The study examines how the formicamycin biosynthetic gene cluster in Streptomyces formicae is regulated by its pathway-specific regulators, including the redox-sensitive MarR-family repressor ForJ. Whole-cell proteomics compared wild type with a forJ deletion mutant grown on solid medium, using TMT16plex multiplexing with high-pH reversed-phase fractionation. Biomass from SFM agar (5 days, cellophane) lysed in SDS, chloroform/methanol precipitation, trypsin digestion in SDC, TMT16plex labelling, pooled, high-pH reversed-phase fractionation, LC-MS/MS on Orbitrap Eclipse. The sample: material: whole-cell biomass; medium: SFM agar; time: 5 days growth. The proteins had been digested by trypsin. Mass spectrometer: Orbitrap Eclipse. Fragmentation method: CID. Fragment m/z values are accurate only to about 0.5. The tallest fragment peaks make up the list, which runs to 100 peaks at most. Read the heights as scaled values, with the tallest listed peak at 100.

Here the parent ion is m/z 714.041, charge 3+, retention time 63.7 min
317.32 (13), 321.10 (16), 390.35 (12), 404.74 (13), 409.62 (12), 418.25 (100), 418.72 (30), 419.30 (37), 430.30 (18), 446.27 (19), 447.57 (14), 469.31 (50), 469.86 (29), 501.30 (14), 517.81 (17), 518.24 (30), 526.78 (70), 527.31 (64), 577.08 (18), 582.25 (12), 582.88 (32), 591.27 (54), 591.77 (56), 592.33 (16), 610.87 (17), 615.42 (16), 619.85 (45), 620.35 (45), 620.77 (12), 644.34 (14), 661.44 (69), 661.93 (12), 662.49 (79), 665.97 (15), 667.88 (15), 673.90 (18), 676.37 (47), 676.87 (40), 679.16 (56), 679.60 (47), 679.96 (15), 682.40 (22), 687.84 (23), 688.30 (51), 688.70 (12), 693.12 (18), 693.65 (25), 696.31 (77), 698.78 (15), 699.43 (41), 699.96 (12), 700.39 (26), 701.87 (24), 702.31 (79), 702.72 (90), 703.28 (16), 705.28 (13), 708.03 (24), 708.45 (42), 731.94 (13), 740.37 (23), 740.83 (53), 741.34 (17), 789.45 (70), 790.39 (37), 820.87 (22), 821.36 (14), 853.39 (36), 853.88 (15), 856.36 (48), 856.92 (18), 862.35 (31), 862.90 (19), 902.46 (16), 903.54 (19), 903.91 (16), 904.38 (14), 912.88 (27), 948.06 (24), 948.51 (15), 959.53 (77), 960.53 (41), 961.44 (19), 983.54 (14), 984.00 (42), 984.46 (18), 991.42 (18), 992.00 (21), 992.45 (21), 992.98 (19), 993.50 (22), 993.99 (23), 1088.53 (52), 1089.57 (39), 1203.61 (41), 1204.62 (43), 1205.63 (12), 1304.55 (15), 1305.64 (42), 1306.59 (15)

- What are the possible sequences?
  1. [TMTpro]-LPPSHTDEGLQC[Carbamidomethyl]ALAAR | 99%

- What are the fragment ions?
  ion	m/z
y3	317.32
a1	390.35
b1	418.25
b5^2	418.72
y4	430.30
b6^2	469.31
y5	501.30
b7^2	526.78
b8^2	591.77
b9-H2O^2	610.87
b9^2	619.85
y6	661.44
b10^2	676.37
b4	699.43
p-H2O^3	708.45
b11^2	740.83
y7	789.45
y7 13C	790.39
b12^2	820.87
b13^2	856.36
y16^2	862.35
y8	902.46
b15^2	948.06
y9	959.53
y9 13C	960.53
b16^2	984.00
y10	1088.53
y10 13C	1089.57
y11	1203.61
y12	1304.55

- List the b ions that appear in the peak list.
  b1, b4, b5, b6, b7, b8, b9, b10, b11, b12, b13, b15 and b16.

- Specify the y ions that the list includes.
  y3, y4, y5, y6, y7, y8, y9, y10, y11, y12 and y16.

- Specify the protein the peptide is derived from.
  Putative two-component system response regulator (KY5_2211, A0A291Q682), residues 55 to 71.